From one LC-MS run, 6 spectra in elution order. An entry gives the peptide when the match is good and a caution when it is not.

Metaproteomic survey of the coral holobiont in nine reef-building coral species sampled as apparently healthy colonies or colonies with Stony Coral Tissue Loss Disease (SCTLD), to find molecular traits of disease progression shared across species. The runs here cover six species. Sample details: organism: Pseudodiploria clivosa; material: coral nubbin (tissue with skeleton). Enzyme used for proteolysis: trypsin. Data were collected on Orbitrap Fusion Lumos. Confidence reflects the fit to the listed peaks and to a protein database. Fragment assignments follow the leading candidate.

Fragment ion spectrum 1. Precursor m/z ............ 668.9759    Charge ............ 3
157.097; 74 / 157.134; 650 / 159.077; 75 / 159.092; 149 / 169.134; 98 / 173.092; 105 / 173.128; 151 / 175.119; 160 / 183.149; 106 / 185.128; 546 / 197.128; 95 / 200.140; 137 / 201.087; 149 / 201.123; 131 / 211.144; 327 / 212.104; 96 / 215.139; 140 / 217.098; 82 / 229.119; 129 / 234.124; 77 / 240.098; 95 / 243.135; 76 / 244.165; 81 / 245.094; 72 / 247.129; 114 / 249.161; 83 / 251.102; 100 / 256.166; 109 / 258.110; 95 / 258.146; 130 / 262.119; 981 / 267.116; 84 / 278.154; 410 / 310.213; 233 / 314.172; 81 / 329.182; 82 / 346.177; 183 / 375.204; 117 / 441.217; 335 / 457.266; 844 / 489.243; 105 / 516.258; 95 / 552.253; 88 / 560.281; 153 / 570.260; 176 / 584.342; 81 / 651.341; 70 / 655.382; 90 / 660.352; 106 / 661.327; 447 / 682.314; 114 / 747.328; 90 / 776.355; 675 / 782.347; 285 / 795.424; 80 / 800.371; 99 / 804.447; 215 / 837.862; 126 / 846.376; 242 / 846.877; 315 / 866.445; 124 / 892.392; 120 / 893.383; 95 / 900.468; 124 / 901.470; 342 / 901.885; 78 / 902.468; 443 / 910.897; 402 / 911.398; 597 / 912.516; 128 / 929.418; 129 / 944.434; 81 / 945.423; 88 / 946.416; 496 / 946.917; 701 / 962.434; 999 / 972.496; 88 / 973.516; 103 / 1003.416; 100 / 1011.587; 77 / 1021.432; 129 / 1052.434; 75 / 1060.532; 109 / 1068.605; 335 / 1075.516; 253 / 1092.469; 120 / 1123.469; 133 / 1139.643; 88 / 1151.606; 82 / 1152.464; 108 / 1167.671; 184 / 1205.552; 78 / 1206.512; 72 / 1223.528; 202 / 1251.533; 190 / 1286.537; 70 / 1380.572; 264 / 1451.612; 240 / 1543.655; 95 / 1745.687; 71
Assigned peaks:
  441.217 y3 +FM(+15.99)K
  570.260 y4 +E
  782.347 y12²⁺
  846.376 y13²⁺ +Q
  910.897 y14²⁺ +E
  946.416 y15²⁺ +A
  185.128 b2 +LA
  314.172 b3 +E
  552.253 y4-H2O
  837.862 y13-NH3²⁺
  901.885 y14-H2O²⁺
  157.134 a2
  846.877 y13²⁺ iso1
  911.398 y14²⁺ iso1
  946.917 y15²⁺ iso1
Proposed sequence: LAEQAERYEE(+14.02)MAEFM(+15.99)K
Confidence: very low
Other candidates: LAEQAERYE(+14.02)EMAEFM(+15.99)K (very low); LAEQAER(+14.02)YEEMAEFM(+15.99)K (very low)
Too few site-determining ions to place the modification firmly.

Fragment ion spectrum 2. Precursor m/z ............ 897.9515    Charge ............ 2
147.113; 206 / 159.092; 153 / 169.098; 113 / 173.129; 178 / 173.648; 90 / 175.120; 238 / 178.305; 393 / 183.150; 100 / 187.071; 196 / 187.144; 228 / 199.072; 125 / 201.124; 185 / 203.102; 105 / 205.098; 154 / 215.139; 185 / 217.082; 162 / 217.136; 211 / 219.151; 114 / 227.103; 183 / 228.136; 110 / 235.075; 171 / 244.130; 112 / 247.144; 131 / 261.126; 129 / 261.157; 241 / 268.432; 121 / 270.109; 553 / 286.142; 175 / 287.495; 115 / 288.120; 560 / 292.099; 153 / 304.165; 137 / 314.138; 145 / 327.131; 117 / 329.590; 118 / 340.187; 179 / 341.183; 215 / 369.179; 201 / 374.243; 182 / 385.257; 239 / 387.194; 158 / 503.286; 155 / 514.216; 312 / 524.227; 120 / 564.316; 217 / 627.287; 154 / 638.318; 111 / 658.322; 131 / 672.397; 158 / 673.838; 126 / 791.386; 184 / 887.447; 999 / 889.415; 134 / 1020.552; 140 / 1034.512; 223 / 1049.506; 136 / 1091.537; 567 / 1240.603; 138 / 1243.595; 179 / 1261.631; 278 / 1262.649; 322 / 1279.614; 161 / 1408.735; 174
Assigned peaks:
  147.113 y1 +K
  261.157 y2 +N
  374.243 y3 +L
  503.286 y4 +E
  887.447 y8
  1034.512 y9 +F
  1091.537 y10 +G
  1261.631 y12 +GL
  1408.735 y13 +F
  187.071 b2 +AN(+0.98)
  288.120 b3 +T
  387.194 b4 +V
  244.130 y2-NH3
  270.109 b3-H2O
  369.179 b4-H2O
  228.136 int. GLG
  304.165 int. VFG
  514.216 int. PSEAE
Proposed sequence: AN(+0.98)TVFGLGFPSEAELNK
Confidence: very high
Modifications: deamidation on N2

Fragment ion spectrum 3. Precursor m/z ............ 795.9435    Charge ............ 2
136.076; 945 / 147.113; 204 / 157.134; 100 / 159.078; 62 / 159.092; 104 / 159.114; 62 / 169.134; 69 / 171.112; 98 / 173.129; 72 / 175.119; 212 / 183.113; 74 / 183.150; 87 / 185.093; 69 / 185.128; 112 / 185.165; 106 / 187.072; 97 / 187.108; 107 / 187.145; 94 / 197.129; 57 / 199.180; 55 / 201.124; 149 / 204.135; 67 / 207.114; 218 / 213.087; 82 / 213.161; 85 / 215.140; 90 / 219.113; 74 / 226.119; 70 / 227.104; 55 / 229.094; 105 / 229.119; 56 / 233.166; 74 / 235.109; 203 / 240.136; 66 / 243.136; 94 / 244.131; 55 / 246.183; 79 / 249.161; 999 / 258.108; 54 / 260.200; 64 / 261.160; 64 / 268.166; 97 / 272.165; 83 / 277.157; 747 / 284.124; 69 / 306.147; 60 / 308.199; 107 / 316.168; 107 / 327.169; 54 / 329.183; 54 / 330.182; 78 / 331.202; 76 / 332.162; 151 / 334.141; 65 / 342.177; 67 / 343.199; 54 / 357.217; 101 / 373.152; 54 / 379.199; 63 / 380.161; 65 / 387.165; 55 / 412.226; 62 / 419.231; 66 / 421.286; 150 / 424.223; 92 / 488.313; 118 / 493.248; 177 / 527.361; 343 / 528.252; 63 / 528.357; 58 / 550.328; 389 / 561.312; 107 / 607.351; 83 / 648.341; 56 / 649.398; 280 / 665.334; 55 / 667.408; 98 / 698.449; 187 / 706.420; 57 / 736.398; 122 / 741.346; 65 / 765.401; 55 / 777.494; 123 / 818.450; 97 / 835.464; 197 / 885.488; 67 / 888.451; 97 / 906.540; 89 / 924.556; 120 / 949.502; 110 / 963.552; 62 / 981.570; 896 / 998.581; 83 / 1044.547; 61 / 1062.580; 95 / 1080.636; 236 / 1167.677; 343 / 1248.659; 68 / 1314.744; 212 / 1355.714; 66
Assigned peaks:
  147.113 y1 +K
  204.135 y2 +G
  561.312 y5 +PM(+15.99)L
  648.341 y6 +S
  818.450 y8 +GL
  949.502 y9 +M
  1062.580 y10 +I
  1248.659 y12 +SV
  159.078 b2 +SA
  272.165 b3 +L
  343.199 b4 +A
  187.108 y2-NH3
  885.488 y9-CH4SO
  998.581 y10-CH4SO
  1044.547 y10-H2O
  412.226 b5-H2O
Proposed sequence: SALASVIMGLSPM(+15.99)LGK
Confidence: moderate

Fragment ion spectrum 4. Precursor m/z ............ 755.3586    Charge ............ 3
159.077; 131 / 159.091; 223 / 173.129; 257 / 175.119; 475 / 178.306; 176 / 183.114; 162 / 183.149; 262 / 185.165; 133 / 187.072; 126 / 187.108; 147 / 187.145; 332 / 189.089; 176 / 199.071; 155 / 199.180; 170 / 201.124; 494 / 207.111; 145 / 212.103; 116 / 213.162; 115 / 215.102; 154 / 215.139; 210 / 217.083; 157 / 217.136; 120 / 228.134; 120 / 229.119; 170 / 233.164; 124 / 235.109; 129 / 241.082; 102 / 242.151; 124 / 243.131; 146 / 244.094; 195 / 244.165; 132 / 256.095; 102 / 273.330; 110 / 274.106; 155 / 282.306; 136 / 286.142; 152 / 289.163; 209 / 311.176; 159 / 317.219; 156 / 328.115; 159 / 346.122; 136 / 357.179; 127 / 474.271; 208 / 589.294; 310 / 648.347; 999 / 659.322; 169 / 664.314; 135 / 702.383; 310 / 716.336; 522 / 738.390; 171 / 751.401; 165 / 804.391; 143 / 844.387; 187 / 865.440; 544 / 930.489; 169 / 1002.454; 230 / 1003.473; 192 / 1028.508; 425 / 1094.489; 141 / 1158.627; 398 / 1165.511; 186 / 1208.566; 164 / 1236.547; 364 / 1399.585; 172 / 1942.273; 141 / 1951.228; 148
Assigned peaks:
  175.119 y1 +R
  474.271 y4 +ALD
  589.294 y5 +N(+0.98)
  702.383 y6 +L
  865.440 y7 +Y
  1028.508 y8 +Y
  664.314 b5
  1094.489 b9
  1165.511 b10 +A
  1236.547 b11 +A
  286.142 y5-H2O²⁺
  1002.454 y17-NH3²⁺
  256.095 int. DSA-H2O
  274.106 int. DSA
  357.179 int. QLN(+0.98)
Proposed sequence: SREYQLN(+0.98)DSAAYYLN(+0.98)ALDR
Confidence: high
Modifications: deamidation on N7 and deamidation on N15

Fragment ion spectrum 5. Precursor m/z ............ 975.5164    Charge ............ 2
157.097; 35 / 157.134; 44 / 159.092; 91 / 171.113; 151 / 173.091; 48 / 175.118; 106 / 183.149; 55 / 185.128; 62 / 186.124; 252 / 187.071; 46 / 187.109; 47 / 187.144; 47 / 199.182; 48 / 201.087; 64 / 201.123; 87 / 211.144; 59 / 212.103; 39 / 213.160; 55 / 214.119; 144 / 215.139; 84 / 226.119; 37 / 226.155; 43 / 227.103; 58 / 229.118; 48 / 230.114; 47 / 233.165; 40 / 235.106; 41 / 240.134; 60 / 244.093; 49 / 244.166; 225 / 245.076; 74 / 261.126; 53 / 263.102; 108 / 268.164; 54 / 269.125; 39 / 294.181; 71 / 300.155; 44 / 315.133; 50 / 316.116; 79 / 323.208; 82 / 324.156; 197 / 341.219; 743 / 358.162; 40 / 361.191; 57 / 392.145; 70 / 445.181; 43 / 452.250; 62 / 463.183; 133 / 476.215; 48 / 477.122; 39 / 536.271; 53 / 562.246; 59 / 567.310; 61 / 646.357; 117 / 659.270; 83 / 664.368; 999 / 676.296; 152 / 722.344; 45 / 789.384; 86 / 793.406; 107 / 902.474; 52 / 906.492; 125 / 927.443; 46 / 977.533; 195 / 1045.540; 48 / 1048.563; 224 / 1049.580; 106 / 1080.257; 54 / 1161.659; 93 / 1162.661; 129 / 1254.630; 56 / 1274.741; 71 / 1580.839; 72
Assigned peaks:
  244.166 y2 +PK
  341.219 y3 +P
  567.310 y5 +PE
  664.368 y6 +P
  793.406 y7 +E
  906.492 y8 +L
  977.533 y9 +A
  1048.563 y10 +A
  1161.659 y11 +L
  1274.741 y12 +I
  214.119 b2 +NV
  361.191 b3 +F
  476.215 b4 +D
  676.296 b6 +EA
  789.384 b7 +I
  902.474 b8 +L
  226.155 y2-H2O
  323.208 y3-H2O
  452.250 y4-H2O
  646.357 y6-H2O
  659.270 b6-NH3
  186.124 a2
  157.134 int. AI-CO
  173.091 int. EA-CO
  185.128 int. AI
  201.087 int. EA
  227.103 int. EP
  245.076 int. DE
  263.102 int. FD
  316.116 int. DEA
  324.156 int. EPP
  392.145 int. FDE
  463.183 int. FDEA
  1162.661 y11 iso1
Proposed sequence: NVFDEAILAALEPPEPPK
Confidence: moderate

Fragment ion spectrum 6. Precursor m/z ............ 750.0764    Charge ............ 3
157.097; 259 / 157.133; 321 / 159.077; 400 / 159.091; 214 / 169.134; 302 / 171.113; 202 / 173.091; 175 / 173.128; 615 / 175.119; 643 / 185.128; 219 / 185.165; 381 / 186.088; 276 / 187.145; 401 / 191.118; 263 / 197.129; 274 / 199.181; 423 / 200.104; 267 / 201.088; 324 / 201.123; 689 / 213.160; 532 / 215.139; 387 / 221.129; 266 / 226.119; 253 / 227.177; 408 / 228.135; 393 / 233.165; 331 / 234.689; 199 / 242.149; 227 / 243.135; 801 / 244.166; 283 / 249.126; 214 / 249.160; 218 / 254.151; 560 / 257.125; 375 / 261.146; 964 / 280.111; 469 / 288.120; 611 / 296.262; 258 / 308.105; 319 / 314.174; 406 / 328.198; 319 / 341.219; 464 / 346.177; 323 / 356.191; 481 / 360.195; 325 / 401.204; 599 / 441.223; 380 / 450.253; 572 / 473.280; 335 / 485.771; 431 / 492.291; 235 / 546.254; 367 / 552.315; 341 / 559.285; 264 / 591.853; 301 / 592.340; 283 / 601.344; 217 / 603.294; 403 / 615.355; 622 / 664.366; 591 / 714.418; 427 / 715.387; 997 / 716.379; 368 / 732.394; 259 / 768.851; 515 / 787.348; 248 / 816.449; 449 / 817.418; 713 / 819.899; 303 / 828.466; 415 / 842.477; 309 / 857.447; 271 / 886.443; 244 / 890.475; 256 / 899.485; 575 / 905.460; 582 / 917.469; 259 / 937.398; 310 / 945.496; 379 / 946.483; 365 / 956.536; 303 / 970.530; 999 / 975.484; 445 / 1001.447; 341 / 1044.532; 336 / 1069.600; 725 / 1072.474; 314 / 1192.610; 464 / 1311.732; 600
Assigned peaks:
  261.146 y2 +LE
  157.097 b2 +VG
  228.135 b3 +A
  356.191 b5 +GA
  552.315 b7 +PV
  715.387 b8 +Y
  828.466 b9 +L
  899.485 b10 +A
  970.530 b11 +A
  1069.600 b12 +V
  1311.732 b14 +LE
  243.135 y2-H2O
  328.198 a5
  186.088 int. GAG
  200.104 int. AGA
  226.119 int. GAP
  242.149 int. AAV
  257.125 int. GAGA
  288.120 int. SAE
  314.174 int. AEI
  401.204 int. LSAE
  473.280 int. PVYL
  615.355 int. PVYLAA
Proposed sequence: VGAGAPVYLAAVLEYLSAEILE
Confidence: very high
Modifications: none